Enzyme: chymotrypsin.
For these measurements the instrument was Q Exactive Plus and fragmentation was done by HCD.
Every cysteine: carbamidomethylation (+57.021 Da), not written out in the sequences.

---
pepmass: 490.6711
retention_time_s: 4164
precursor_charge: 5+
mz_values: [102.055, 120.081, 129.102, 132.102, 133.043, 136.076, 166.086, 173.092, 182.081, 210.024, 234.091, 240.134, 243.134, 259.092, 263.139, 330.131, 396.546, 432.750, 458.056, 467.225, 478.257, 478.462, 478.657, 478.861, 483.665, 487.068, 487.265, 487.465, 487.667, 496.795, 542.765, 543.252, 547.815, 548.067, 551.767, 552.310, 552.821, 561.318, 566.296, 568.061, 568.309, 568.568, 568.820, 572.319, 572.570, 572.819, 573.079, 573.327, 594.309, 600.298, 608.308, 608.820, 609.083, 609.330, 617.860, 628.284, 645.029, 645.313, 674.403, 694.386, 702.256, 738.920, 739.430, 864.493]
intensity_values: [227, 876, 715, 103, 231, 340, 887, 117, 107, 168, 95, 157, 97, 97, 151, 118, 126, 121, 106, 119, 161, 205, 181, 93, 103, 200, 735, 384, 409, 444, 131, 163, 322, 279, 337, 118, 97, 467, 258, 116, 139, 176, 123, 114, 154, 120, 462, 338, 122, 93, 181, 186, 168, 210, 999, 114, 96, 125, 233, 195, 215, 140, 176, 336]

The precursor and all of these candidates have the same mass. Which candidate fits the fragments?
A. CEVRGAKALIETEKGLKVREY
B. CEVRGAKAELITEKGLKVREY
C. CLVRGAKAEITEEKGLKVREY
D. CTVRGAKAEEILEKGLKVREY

Selected: D, CTVRGAKAEEILEKGLKVREY.

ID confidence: firm
Fragment annotation: y10^2+ at 617.860, prec-NH3^5+ at 487.265, y9^2+ at 561.318, y8^2+ at 496.795, prec-NH3^5+ 13C2 at 487.667, prec-NH3^5+ 13C at 487.465, immonium Y at 136.076, b10^2+ at 551.767, y7 at 864.493, y4 at 566.296, y11^2+ at 674.403, a1 at 133.043, immonium E at 102.055, prec-H2O^5+ at 487.068, y5 at 694.386, b11^2+ at 608.308, b10-NH3^2+ at 543.252, y12^2+ at 738.920, b10-H2O^2+ at 542.765, b6 at 645.313, y7^2+ at 432.750, y3 at 467.225, internal AEE at 330.131, y9-H2O^2+ at 552.310, b6-NH3 at 628.284, y1 at 182.081, internal EE at 259.092, internal EI at 243.134, y17^3+ at 645.029, a2 at 234.091